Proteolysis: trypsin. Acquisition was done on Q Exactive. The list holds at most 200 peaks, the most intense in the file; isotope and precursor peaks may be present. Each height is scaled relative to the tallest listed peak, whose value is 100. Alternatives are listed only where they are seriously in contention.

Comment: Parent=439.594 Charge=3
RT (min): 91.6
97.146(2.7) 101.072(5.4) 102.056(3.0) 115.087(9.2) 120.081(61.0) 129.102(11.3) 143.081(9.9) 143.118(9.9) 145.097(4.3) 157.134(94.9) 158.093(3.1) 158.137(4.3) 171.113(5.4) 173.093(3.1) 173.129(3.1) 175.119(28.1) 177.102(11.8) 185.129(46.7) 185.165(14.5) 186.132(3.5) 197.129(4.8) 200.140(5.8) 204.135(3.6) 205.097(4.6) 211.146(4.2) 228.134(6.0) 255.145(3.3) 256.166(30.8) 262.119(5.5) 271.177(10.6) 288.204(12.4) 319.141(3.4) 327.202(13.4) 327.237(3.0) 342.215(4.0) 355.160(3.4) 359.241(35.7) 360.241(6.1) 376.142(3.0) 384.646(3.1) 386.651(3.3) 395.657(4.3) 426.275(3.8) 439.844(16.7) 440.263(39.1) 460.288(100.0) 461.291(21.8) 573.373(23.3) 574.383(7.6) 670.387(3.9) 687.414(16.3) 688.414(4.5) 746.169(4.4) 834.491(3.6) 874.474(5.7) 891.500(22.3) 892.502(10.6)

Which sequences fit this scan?
ALAAVGFNITAIR
Confidence: 0.99
Not ruled out: none in contention

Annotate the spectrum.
[(115.087, "int AA-CO"), (120.081, "imm F"), (143.081, "int AA"), (143.118, "int AV-CO"), (145.097, "int TA-CO"), (157.134, "a2+"), (158.093, "y1-NH3+"), (158.137, "a2+ 13C"), (171.113, "int AV"), (173.093, "int TA"), (175.119, "y1+"), (177.102, "int GF-CO"), (185.129, "b2+"), (186.132, "b2+ 13C"), (200.140, "int NI-CO"), (205.097, "int GF"), (228.134, "int NI"), (256.166, "b3+"), (262.119, "int FN"), (271.177, "y2-NH3+"), (288.204, "y2+"), (319.141, "int GFN"), (327.202, "b4+"), (342.215, "y3-NH3+"), (359.241, "y3+"), (360.241, "y3+ 13C"), (426.275, "b5+"), (460.288, "y4+"), (461.291, "y4+ 13C"), (573.373, "y5+"), (670.387, "y6-NH3+"), (687.414, "y6+"), (688.414, "y6+ 13C"), (834.491, "y7+"), (874.474, "y8-NH3+"), (891.500, "y8+"), (892.502, "y8+ 13C")]

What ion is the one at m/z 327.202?
At m/z 327.202: b4+, corresponding to the first 4 residues (ALAA), charge 1+.

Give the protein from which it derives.
Small ribosomal subunit protein uS11 (rpsK, A1B051), residues 99 to 111.